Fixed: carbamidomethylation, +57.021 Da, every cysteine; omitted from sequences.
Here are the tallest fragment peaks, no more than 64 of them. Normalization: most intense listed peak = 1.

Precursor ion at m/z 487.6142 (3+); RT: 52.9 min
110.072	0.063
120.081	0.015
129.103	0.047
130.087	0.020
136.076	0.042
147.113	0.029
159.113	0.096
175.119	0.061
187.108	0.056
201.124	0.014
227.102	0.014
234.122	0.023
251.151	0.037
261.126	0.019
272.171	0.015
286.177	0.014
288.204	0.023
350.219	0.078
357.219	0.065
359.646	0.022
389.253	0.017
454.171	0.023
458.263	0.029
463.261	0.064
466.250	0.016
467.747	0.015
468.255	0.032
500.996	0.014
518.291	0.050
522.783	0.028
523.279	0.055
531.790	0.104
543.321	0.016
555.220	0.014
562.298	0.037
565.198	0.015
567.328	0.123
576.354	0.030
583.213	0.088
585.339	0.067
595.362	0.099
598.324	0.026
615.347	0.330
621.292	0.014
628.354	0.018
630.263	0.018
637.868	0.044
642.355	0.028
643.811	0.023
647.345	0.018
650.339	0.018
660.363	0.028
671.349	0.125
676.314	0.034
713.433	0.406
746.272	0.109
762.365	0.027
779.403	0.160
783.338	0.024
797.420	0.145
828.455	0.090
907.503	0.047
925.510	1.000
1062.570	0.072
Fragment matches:
- immonium H, 110.072
- y1-H2O, 129.103
- y1-NH3, 130.087
- y1, 147.113
- a2, 159.113
- b2, 187.108
- internal-IH, 251.151
- b3, 286.177
- internal-VIH, 350.219
- y6^2, 357.219
- y4, 458.263
- y8^2, 463.261
- internal-PDVR, 468.255
- y9-H2O^2, 522.783
- y9-NH3^2, 523.279
- y9^2, 531.790
- y11^2, 637.868
- y6, 713.433
- y7, 828.455
- y8-H2O, 907.503
- y8, 925.510
- y9, 1062.570
Hits:
- SVVIHPDVRPVDK | 99%
Formula: C65H109N19O19 | Theoretical neutral mass: 1459.8147 Da | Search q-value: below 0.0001 | Protein's organism: Toxoplasma gondii | Observed mass: 1459.821 Da

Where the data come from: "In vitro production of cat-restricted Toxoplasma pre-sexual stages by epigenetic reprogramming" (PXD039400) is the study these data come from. Species in the dataset: Homo sapiens and Toxoplasma gondii RH. Recorded for this sample: strain: RH AP2XII-1 mAID / AP2XI-2 mAID; material: infected human foreskin fibroblast cells; genotype: AP2XII-1 and AP2XI-2 conditional double knockdown (auxin-inducible degron); treatment: indole-3-acetic acid (AP2 depletion); time: 48 h; medium: DMEM with 10% fetal bovine serum. Digestion of the proteins employed trypsin. These spectra were measured on Q Exactive HF.